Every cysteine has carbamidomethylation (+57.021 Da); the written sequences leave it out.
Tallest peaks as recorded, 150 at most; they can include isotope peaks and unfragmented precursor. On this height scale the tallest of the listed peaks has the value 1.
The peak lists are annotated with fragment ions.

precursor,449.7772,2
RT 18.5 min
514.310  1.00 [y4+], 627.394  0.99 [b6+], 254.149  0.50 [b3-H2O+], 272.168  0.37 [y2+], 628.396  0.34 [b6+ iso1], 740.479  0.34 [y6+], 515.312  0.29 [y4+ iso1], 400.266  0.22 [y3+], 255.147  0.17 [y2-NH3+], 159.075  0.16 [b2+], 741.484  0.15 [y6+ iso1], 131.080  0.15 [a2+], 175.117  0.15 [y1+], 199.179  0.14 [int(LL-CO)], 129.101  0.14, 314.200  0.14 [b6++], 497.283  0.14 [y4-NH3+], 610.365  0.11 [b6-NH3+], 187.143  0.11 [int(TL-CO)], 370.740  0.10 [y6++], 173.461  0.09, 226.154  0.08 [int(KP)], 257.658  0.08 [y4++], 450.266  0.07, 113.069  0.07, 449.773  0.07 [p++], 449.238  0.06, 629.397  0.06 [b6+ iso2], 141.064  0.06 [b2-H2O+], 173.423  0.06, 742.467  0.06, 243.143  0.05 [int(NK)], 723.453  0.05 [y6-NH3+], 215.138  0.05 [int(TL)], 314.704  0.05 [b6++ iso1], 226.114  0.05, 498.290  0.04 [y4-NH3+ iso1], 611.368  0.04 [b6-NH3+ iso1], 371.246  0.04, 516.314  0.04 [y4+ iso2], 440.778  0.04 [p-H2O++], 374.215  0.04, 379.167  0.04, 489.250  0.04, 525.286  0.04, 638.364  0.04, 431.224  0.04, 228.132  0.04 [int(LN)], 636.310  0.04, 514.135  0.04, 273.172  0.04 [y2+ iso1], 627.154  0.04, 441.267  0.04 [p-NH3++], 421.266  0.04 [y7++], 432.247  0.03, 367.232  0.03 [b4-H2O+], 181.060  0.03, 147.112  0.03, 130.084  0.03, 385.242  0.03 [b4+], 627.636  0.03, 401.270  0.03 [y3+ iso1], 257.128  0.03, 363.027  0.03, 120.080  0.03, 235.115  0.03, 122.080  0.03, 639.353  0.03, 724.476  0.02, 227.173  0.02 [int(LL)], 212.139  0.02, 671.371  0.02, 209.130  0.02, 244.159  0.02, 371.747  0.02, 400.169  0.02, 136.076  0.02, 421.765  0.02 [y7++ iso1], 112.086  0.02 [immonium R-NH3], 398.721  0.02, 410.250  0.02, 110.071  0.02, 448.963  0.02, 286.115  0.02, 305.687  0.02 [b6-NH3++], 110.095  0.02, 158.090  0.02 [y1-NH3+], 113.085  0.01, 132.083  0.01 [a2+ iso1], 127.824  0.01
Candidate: GTLLNKPR
How sure: very strong, 99%
Modified residues: none | Chemical formula: C39H71N13O11 | Matched intensity: 80% | Backbone bonds with an ion: 6 of 7 | From protein: Cell shape-determining protein MreB (ppx, D5RDX3) | Precursor neutral mass: 897.540 Da | Stretches of unproven order: none

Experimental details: The origin of the sample is Fusobacterium nucleatum subsp. nucleatum ATCC 23726. The protease used was trypsin. Mass spectrometer Orbitrap Fusion, fragmentation HCD.